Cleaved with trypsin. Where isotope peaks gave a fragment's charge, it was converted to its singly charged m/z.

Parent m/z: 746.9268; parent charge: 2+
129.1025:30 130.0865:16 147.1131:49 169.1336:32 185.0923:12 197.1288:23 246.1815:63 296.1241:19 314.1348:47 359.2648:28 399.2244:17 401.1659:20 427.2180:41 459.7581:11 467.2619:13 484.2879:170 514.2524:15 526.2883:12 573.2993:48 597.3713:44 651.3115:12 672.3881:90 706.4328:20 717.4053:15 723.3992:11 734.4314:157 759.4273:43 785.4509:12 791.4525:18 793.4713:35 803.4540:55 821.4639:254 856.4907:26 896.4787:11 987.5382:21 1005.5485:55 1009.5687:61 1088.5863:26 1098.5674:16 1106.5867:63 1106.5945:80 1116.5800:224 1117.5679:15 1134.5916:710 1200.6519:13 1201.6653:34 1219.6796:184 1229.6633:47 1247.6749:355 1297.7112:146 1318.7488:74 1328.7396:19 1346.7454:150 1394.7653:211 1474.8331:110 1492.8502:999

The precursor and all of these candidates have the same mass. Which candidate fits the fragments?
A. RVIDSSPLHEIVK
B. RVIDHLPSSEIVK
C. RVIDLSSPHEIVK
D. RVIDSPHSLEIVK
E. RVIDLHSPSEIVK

E - RVIDLHSPSEIVK.

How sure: 0.99
Assigned peaks:
- y1, 147.1131
- y2, 246.1815
- y3, 359.2648
- y6, 672.3881
- y7, 759.4273
- y8, 896.4787
- y9, 1009.5687
- b4, 484.2879
- b5, 597.3713
- b6, 734.4314
- b7, 821.4639
- b8²⁺, 459.7581
- b9, 1005.5485
- b10, 1134.5916
- b11, 1247.6749
- b12, 1346.7454
- y1-H2O, 129.1025
- y1-NH3, 130.0865
- y10-H2O, 1106.5867
- y11-H2O, 1219.6796
- y12-H2O, 1318.7488
- b4-NH3, 467.2619
- b6-NH3, 717.4053
- b7-H2O, 803.4540
- b9-H2O, 987.5382
- b10-H2O, 1116.5800
- b10-NH3, 1117.5679
- b11-H2O, 1229.6633
- b12-H2O, 1328.7396
- a6, 706.4328
- a7, 793.4713
- a10, 1106.5945
- prec, 1492.8502
- internal-SP, 185.0923
- internal-PSE-H2O, 296.1241
- internal-PSE, 314.1348
- internal-SPSE, 401.1659
- internal-PSEI, 427.2180
- internal-PSEIV, 526.2883